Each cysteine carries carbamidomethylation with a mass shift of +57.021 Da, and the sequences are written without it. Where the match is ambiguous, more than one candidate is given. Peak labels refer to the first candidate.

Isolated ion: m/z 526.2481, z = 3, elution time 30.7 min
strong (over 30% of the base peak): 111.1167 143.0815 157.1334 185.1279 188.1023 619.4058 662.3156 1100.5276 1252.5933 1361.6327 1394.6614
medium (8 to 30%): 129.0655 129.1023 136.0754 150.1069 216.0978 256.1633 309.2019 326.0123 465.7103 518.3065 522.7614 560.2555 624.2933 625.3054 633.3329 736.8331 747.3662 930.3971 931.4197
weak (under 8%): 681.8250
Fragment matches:
ion	m/z
y_10	1100.5276
y_12	1361.6327
a_2	188.1023
y_8²⁺	465.7103
y_5	518.3065
b_2	216.0978
y_11²⁺	624.2933
y_1-H2O	129.1023
y_6	633.3329
Possible identities:
1) NTNFGICHDAGRSK (prob. 0.90)
Modifications: only the fixed ones
Mass error: +0.8 ppm
Bond coverage: 6 of 13
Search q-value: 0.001
From protein: Colipase (CLPS, P04118)
Precursor neutral mass: 1575.722 Da

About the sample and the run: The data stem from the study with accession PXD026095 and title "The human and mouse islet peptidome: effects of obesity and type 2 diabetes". Species in the dataset: Homo sapiens and Mus musculus. Undigested sample; no protease applied. The mass spectrometer was Q Exactive.